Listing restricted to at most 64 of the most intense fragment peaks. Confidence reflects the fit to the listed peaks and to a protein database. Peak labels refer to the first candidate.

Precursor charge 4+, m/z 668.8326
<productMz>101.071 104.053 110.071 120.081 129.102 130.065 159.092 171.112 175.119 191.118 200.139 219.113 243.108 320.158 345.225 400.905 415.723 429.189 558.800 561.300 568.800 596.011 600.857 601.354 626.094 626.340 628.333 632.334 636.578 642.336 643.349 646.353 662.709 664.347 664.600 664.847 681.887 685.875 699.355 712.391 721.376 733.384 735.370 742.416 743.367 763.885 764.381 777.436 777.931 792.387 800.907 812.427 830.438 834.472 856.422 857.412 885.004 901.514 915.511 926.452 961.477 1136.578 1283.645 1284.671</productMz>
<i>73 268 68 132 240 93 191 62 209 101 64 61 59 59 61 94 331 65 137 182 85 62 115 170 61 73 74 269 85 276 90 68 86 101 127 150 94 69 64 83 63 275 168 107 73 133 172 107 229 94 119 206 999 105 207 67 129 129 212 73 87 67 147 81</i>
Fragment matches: {"immonium Q": 101.071, "immonium M": 104.053, "immonium H": 110.071, "immonium F": 120.081, "immonium W": 159.092, "internal LG": 171.112, "y(1)": 175.119, "b(2)": 200.139, "internal GGQ": 243.108, "y(3)": 345.225, "y(8)²⁺": 415.723, "internal WGGQ": 429.189, "y(5)": 561.300, "b(10)²⁺": 568.800, "y(6)": 632.334, "b(11)²⁺": 642.336, "y(7)": 733.384, "b(12)²⁺": 735.370, "b(13)²⁺": 763.885, "b(13)²⁺ M+1": 764.381, "b(14)²⁺": 792.387, "y(8)-H2O": 812.427, "y(8)": 830.438, "b(15)²⁺": 856.422, "b(8)": 926.452, "y(9)": 961.477, "b(10)": 1136.578, "b(11)": 1283.645}
Top hit: AKTWQHSSPLFWGGQMPTASELGR
Assignment confidence: 0.99
Mass error: +1.8 ppm
Backbone bonds with an ion: 14 of 23
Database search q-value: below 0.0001
Order not fixed by the main ion series: A1-K2, T3-S8, P9-L10, S20-E21, L22-G23

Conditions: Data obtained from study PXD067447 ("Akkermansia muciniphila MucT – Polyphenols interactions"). In terms of species, the sample is from Akkermansia muciniphila ATCC BAA-835. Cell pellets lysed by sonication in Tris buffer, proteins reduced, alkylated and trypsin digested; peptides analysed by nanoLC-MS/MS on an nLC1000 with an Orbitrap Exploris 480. Experimental condition: strain: MucT (ATCC BAA-835); material: cells; medium: basal medium; treatment: vehicle control; time: 21 h. The peptides result from digestion with trypsin. Acquisition details: instrument Orbitrap Exploris 480, fragmentation HCD.